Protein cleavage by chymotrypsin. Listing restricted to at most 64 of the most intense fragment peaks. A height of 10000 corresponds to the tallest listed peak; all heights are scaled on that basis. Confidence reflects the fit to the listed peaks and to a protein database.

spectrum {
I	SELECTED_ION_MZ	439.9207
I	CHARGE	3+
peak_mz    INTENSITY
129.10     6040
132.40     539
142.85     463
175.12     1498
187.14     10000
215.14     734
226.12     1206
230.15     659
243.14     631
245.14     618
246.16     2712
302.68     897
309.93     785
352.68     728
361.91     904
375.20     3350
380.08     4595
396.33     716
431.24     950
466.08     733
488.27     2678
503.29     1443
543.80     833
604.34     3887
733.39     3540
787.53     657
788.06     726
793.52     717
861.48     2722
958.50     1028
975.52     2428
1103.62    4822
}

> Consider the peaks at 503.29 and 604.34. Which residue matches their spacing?
The gap equals 101.05 and corresponds to threonine (T), which has a residue mass of 101.05.

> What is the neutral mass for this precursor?
With 1.00728 as the proton mass, (m/z − 1.00728) × 3 = 1316.740 Da.

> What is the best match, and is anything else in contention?
TLKNKETKEAR, probability 0.99

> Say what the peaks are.
y1	175.12
a2	187.14
b2	215.14
int TK	230.15
y4-H2O(2+)	243.14
y2	246.16
y5(2+)	302.68
y3	375.20
y7(2+)	431.24
y8(2+)	488.27
y4	503.29
y9-NH3(2+)	543.80
y5	604.34
y6	733.39
y7	861.48
y8-NH3	958.50
y8	975.52
y9	1103.62